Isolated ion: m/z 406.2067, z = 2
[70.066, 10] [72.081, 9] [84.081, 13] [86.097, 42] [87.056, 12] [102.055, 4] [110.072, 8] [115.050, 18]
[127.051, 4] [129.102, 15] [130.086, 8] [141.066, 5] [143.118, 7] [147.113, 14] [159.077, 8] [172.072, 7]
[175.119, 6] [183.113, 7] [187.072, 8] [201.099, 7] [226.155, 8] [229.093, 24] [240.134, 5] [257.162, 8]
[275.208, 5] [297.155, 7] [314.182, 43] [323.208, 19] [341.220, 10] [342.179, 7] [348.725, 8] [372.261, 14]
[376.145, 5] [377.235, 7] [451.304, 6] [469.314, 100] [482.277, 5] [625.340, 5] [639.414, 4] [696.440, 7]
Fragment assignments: y1 +R at 175.119, y5 at 625.340, b2 +GE at 187.072, a2 at 159.077, imm. L/I at 86.097, imm. E at 102.055, imm. H at 110.072
Suggested sequence: GEAEHLR
Match confidence: 0.35
Alternative assignments: GGGGHDALK (prob. 0.15)
Another sequence also explains some of the peaks.
Observed mass: 810.399 Da

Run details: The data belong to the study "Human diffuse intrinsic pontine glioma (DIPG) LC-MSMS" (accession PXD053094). The sample analysed here came from Homo sapiens. Recorded for this sample: material: anti-Flag immunoprecipitate from whole-cell lysate; extract: Flag affinity pull-down, SDS-PAGE gel bands. Protein digestion was performed with trypsin. Run on Q Exactive HF, fragmented with HCD.